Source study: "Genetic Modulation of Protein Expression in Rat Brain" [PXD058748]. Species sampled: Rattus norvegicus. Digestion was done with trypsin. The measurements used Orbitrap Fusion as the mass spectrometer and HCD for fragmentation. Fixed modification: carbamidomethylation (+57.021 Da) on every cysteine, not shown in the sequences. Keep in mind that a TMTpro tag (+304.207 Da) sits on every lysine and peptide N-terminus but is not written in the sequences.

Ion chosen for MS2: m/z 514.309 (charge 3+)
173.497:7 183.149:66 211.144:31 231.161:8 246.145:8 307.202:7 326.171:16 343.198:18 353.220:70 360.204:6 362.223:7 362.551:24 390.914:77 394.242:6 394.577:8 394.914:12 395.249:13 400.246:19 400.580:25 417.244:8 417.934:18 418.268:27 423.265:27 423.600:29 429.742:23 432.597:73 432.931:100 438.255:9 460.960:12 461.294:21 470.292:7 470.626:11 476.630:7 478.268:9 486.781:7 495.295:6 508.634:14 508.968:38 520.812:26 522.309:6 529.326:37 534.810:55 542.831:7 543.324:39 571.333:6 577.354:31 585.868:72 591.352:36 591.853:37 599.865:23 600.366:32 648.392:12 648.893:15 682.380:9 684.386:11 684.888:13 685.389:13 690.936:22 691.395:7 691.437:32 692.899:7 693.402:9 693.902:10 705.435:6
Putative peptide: REERPLIPIN (prob. 99%)
Mods: only the fixed ones
Share of listed intensity explained: 25%
Bonds covered: 7 of 9
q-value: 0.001
Observed mass: 1539.905 Da
Labelled peaks:
ion	m/z
b1²⁺	231.161
y2	246.145
y3-NH3	326.171
y3	343.198
b3²⁺	360.204
b4-NH3²⁺	429.742
b4²⁺	438.255
b5-NH3²⁺	478.268
b5²⁺	486.781
p-NH3³⁺	508.634
b6-NH3²⁺	534.810
b6²⁺	543.324
b7-NH3²⁺	591.352
b7-NH3²⁺ isotope	591.853
b7²⁺	599.865
b7²⁺ isotope	600.366
b8²⁺	648.392
b8²⁺ isotope	648.893